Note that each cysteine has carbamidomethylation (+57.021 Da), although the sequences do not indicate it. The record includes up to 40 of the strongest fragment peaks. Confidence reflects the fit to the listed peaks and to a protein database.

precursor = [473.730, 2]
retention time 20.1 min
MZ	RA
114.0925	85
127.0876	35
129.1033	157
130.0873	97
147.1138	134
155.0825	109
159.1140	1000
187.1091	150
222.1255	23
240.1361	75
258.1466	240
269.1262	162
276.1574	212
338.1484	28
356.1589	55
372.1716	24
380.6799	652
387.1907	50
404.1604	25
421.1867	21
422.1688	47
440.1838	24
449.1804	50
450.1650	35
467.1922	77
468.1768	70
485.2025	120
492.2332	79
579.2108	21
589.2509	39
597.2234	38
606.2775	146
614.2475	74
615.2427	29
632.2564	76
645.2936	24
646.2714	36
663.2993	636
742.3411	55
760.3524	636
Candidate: SVPGNSEEK, probability 99%
Calculated mass: 945.4403 Da
Explained intensity: 87%
Cleavages seen: 6 of 8
Peak labels:
127.0876  int(PG-CO)
129.1033  y1-H2O+
130.0873  y1-NH3+
147.1138  y1+
155.0825  int(PG)
159.1140  a2+
187.1091  b2+
258.1466  y2-H2O+
269.1262  int(PGN)
276.1574  y2+
356.1589  int(PGNS)
380.6799  y7++
387.1907  y3-H2O+
485.2025  int(PGNSE)
492.2332  y4+
589.2509  y5-NH3+
606.2775  y5+
614.2475  int(PGNSEE)
645.2936  y6-H2O+
646.2714  y6-NH3+
663.2993  y6+
742.3411  y7-H2O+
760.3524  y7+

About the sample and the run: Sample source (organism): Homo sapiens. Acquired with HCD fragmentation.